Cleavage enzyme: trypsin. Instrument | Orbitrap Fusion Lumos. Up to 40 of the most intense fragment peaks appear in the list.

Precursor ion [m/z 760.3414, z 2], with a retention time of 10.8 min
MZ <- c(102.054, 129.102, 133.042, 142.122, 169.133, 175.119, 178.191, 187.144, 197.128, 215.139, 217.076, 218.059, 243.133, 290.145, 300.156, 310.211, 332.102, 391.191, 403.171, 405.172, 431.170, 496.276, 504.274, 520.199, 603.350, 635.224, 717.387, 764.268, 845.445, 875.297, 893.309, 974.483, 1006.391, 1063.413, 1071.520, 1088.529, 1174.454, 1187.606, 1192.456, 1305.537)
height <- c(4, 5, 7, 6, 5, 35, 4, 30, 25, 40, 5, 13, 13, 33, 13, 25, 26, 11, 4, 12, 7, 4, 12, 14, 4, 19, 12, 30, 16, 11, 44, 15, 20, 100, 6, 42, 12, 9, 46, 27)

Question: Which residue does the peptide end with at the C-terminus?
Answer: R (arginine).

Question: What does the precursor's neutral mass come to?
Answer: That works out to 1518.668 Da: (m/z − 1.00728) × 2.

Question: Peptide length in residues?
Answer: 13 residues in total.

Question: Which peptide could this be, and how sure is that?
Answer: {"LTLEGLEEDDDDR": "firm, 99%"}

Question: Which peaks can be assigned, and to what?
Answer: 175.119 y1 +R, 290.145 y2 +D, 405.172 y3 +D, 520.199 y4 +D, 635.224 y5 +D, 764.268 y6 +E, 893.309 y7 +E, 1006.391 y8 +L, 1063.413 y9 +G, 1192.456 y10 +E, 1305.537 y11 +L, 215.139 b2 +LT, 875.297 y7-H2O, 1174.454 y10-H2O, 197.128 b2-H2O, 310.211 b3-H2O, 496.276 b5-H2O, 187.144 a2, 243.133 internal-LE, 300.156 internal-LEG, 102.054 imm E

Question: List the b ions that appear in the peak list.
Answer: b2.

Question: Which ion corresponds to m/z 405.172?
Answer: The peak at m/z 405.172 comes from y3, that is, the last 3 residues (DDR), charge 1+.